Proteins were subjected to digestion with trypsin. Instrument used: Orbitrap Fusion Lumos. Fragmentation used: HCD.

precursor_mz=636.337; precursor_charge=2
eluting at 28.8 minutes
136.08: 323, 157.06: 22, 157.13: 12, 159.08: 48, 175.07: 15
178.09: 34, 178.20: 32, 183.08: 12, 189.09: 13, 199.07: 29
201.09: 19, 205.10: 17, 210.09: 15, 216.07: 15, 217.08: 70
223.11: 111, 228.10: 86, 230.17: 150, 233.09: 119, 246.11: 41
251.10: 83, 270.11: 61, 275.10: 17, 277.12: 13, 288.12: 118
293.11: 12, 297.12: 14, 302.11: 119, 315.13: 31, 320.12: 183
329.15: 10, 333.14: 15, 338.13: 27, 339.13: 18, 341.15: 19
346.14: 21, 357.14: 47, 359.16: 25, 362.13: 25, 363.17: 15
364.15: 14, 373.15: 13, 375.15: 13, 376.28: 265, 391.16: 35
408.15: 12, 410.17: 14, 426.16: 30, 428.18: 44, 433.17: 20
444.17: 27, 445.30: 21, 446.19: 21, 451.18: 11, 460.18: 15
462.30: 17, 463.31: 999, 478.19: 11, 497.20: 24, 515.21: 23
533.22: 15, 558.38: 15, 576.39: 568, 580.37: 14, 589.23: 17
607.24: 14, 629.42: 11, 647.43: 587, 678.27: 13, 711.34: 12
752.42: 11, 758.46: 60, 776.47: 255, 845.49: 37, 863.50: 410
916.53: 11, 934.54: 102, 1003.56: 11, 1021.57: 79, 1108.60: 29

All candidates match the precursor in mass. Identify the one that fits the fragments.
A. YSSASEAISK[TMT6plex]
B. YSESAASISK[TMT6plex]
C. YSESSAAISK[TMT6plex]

Choice A, YSSASEAISK[TMT6plex]. Matching b and y ions: 11 for A, 6 for B and 7 for C.

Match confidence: 0.99
Annotation:
  136.08 imm(Y)
  157.06 int. SS-H2O
  159.08 int. SA
  175.07 int. SS
  183.08 int. EA-H2O
  189.09 int. SE-CO
  199.07 int. SE-H2O
  201.09 int. EA
  217.08 int. SE
  223.11 a2
  228.10 int. SSA-H2O
  230.17 intact tag
  233.09 b2-H2O
  246.11 int. SSA
  251.10 b2
  270.11 int. ASE-H2O
  288.12 int. ASE
  320.12 b3-H2O
  333.14 int. SSAS
  338.13 b3
  359.16 int. ASEA
  375.15 int. SASE
  376.28 y1
  391.16 b4-H2O
  445.30 y2-H2O
  463.31 y2
  478.19 b5-H2O
  558.38 y3-H2O
  576.39 y3
  607.24 b6-H2O
  629.42 y4-H2O
  647.43 y4
  678.27 b7-H2O
  758.46 y5-H2O
  776.47 y5
  845.49 y6-H2O
  863.50 y6
  916.53 y7-H2O
  934.54 y7
  1003.56 y8-H2O
  1021.57 y8
  1108.60 y9